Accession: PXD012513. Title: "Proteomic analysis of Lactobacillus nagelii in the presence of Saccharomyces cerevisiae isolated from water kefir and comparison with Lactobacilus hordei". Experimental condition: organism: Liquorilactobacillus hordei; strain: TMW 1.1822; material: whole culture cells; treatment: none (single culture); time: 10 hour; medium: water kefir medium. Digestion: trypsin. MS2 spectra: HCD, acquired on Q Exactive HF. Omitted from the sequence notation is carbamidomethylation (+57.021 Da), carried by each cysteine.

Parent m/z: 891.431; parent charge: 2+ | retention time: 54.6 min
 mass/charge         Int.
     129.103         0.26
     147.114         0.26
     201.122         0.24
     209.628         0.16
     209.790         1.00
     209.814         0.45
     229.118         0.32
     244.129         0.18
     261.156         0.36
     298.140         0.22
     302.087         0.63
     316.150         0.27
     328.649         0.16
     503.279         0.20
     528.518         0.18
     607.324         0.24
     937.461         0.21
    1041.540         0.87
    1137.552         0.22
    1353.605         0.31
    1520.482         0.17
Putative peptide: VESLSEAEYRDELNK (prob. 99%)
Mods: none
Elemental formula: C75H120N20O30
Explained intensity: 44%
Precursor neutral mass: 1780.847 Da
Residues the ladder does not order: V1-E2, S5-E6, A7-E8, Y9-D11, E12-L13
Peak assignments:
ion	m/z
y2	261.156
b2	229.118
y11	1353.605
b3	316.150
y1	147.114
y1-H2O	129.103
a2	201.122
b3-H2O	298.140
y9	1137.552
y7	937.461
y4	503.279
y2-NH3	244.129